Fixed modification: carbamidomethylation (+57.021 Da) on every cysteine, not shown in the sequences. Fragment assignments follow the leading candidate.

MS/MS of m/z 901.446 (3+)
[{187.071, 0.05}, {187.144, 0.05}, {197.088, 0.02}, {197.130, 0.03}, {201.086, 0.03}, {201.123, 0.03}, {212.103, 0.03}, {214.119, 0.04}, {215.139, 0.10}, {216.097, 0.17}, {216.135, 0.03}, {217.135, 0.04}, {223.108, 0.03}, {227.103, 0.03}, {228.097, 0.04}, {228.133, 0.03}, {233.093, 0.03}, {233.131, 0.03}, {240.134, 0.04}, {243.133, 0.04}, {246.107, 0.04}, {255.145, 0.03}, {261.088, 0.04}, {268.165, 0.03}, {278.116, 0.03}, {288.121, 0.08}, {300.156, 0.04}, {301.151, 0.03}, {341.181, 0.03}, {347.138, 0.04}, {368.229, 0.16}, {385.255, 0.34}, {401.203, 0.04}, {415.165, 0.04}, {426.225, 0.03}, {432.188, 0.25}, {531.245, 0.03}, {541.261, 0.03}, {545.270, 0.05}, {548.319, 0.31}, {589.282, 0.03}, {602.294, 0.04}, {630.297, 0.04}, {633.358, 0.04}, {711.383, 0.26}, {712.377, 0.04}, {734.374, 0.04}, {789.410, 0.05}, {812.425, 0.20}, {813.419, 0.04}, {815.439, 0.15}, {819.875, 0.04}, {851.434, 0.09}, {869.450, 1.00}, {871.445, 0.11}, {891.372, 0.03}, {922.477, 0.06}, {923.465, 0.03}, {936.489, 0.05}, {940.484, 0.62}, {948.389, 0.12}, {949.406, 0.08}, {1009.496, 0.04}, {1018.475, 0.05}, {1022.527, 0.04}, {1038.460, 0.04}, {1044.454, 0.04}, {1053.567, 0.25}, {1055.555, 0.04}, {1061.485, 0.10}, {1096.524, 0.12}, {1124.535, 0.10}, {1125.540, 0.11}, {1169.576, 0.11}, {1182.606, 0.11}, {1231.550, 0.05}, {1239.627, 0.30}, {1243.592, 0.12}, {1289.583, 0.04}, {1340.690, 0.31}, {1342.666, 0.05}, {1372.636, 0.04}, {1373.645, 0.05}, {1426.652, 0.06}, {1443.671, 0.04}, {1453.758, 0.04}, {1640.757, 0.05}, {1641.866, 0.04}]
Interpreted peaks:
- internal EG, 187.071
- internal TL-CO, 187.144
- internal TL-H2O, 197.130
- internal LS, 201.123
- internal TL, 215.139
- a(2)+, 233.093
- internal EL, 243.133
- b(2)+, 261.088
- internal TGE, 288.121
- internal EGL, 300.156
- internal EK(carb), 301.151
- y(3)-NH3+, 368.229
- y(3)+, 385.255
- internal LTGE, 401.203
- b(3)-NH3+, 415.165
- y(7)-H2O++, 426.225
- b(3)+, 432.188
- b(9)++, 531.245
- b(4)+, 545.270
- y(4)+, 548.319
- b(5)+, 602.294
- y(5)+, 711.383
- y(6)+, 812.425
- y(7)-H2O+, 851.434
- y(7)+, 869.450
- b(7)+, 891.372
- y(8)-H2O+, 922.477
- y(8)-NH3+, 923.465
- y(8)+, 940.484
- b(8)+, 948.389
- b(9)-NH3+, 1044.454
- y(9)+, 1053.567
- b(9)+, 1061.485
- y(10)+, 1182.606
- b(11)-H2O+, 1231.550
- y(11)+, 1239.627
- y(12)+, 1340.690
- y(13)+, 1453.758
- y(15)+, 1641.866
Candidates: {"MEK(carb)LGCEGLSTLTGELAGTYYPLR": 0.90}
Explained intensity: 68%
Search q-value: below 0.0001
Protein match: Arginine kinase (DPMN_045310, A0A9D4I1A3)
Protein's organism: Dreissena polymorpha

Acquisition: The sample was taken from Dreissena polymorpha. enzyme=trypsin. Spectrometer: Q Exactive HF.